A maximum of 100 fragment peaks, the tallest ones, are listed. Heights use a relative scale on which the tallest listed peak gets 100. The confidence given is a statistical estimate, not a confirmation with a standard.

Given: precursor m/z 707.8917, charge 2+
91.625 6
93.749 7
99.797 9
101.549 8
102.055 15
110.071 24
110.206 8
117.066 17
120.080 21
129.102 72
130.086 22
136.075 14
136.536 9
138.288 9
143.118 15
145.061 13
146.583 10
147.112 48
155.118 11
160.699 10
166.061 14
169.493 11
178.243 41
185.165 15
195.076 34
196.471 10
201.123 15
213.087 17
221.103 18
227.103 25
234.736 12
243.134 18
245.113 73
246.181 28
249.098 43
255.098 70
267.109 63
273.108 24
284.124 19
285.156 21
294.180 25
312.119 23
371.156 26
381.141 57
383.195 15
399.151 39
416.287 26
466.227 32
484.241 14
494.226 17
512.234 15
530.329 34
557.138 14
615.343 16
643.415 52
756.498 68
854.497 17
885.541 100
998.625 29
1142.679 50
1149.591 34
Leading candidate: EEASLELINAVVK (0.99)
Modifications: none
Theoretical neutral mass: 1413.7715 Da
Matched intensity: 36%
Backbone bonds with an ion: 8 of 12
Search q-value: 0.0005
Neutral mass: 1413.769 Da
Assigned peaks: [(102.06, "a1"), (129.10, "y1-H2O"), (130.09, "y1-NH3"), (147.11, "y1"), (246.18, "y2"), (285.16, "NAV internal"), (312.12, "b3-H2O"), (399.15, "b4-H2O"), (416.29, "y4"), (512.23, "b5-H2O"), (530.33, "y5"), (643.42, "y6"), (756.50, "y7"), (885.54, "y8"), (998.63, "y9")]

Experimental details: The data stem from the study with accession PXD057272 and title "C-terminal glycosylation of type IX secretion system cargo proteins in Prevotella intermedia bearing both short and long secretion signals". Source organism: Prevotella intermedia ATCC 25611 = DSM 20706. Sample details: strain: ATCC 25611; medium: brain-heart infusion and tryptic soy broth with hemin, vitamin K and cysteine; time: 24 h growth. The protease used was trypsin. Acquisition instrument: Orbitrap Fusion Lumos.